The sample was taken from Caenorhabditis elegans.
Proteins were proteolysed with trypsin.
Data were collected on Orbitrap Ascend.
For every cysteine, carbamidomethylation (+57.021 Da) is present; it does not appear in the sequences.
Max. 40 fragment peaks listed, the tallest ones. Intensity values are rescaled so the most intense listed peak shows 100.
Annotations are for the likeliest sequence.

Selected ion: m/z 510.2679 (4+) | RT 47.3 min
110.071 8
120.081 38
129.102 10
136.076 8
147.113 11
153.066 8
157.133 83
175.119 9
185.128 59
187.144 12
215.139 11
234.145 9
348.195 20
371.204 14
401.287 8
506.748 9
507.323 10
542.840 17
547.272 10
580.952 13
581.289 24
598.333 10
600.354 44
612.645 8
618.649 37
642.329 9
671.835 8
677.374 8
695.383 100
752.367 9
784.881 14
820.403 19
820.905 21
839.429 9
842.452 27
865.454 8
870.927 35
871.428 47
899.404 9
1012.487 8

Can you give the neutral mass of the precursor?
2037.042 Da, the result of (m/z minus 1.00728) times 4.

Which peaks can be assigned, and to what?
{"immonium H": 110.071, "immonium F": 120.081, "y1-H2O": 129.102, "y1": 147.113, "a2": 157.133, "b2": 185.128, "int(LT-CO)": 187.144, "int(LT)": 215.139, "y2": 234.145, "y6++": 348.195, "y3": 371.204, "y14+++": 547.272, "y15+++": 580.952, "y15+++ 13C": 581.289, "y5": 598.333, "y16+++": 618.649, "y17+++": 642.329, "y6-H2O": 677.374, "y6": 695.383, "y13++": 784.881, "y14++": 820.403, "y14++ 13C": 820.905, "y7": 842.452, "y15++": 870.927, "y15++ 13C": 871.428}

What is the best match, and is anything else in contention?
  LALTASHINQM(ox)FPNIHSK, almost certain